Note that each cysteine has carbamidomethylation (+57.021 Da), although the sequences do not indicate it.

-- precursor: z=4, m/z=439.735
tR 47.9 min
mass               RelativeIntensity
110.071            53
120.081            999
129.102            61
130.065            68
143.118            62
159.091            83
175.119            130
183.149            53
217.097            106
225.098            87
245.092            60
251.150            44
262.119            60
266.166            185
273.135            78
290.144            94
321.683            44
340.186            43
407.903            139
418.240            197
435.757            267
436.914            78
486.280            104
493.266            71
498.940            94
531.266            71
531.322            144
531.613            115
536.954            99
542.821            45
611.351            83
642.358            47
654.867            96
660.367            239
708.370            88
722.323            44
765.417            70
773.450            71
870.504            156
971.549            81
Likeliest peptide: FNWSHLTPLELKN(deam)R
Chance of being right: 99%
Next best: none in contention
Modified residues: deamidation on N13
Formula: C81H122N22O22
Calculated monoisotopic mass: 1754.9104 Da
Backbone bonds with an ion: 13 of 13
From protein: Beta-galactosidase-1-like protein 3 (GLB1L3, Q8NCI6)
Residues: 51-64
Order not shown by the fragments: none
Fragment assignments: 120.081 immonium F, 435.757 y7^2, 660.367 y5, 418.240 y3, 266.166 y4^2, 870.504 y7, 531.322 y4, 407.903 y10^3, 175.119 y1, 486.280 y8^2, 536.954 y13^3, 654.867 y11^2, 498.940 y12^3, 290.144 y2, 225.098 internal SH, 611.351 y10^2, 159.091 immonium W, 971.549 y8, 436.914 y11^3, 773.450 y6, 262.119 b2, 245.092 b2-NH3, 110.071 immonium H, 642.358 y5-H2O, 542.821 y9^2, 321.683 y5-H2O^2, 251.150 internal HL, 340.186 internal PLE

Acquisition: Species sampled: Homo sapiens. Proteolytic enzyme: trypsin. Which fragmentation method? HCD.